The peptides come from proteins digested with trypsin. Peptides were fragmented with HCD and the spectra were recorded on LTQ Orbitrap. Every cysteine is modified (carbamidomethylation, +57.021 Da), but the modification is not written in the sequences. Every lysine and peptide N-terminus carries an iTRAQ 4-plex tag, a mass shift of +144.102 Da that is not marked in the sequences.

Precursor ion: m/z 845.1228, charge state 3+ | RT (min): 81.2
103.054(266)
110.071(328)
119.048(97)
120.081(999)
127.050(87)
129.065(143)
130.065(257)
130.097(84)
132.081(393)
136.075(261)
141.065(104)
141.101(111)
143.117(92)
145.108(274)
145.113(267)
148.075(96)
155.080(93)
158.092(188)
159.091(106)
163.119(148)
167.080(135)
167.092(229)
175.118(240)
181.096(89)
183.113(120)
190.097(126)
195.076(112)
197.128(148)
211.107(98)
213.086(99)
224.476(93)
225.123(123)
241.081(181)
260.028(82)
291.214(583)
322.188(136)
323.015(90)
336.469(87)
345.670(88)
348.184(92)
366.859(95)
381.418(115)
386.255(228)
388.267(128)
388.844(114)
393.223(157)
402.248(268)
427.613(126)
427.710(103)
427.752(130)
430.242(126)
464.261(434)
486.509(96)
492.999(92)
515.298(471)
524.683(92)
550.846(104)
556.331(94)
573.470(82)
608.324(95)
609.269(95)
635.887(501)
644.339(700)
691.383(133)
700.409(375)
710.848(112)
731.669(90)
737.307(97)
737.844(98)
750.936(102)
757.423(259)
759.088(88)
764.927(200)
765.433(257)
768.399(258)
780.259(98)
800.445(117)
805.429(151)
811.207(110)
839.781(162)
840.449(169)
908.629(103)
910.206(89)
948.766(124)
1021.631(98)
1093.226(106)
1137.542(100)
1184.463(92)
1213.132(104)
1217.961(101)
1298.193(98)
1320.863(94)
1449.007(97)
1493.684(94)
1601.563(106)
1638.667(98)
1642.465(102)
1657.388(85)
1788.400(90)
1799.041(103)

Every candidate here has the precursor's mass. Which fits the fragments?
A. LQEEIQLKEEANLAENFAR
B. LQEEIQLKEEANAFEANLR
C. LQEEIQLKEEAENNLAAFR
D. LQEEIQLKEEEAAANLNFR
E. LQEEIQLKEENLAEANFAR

C
b and y ion matches: 11 for A, 11 for B, 15 for C, 11 for D and 10 for E.

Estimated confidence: very strong, 99%
Peak labels: 175.118 (y1 +R), 322.188 (y2 +F), 393.223 (y3 +A), 464.261 (y4 +A), 691.383 (y6 +NL), 805.429 (y7 +N), 768.399 (y12++), 386.255 (b2 +LQ), 515.298 (b3 +E), 644.339 (b4 +E), 757.423 (b5 +I), 635.887 (b8++ +QLK), 700.409 (b9++ +E), 764.927 (b10++ +E), 800.445 (b11++ +A), 158.092 (y1-NH3), 120.081 (Imm-F), 145.108 (tag ion), 765.433 (b10++ iso1)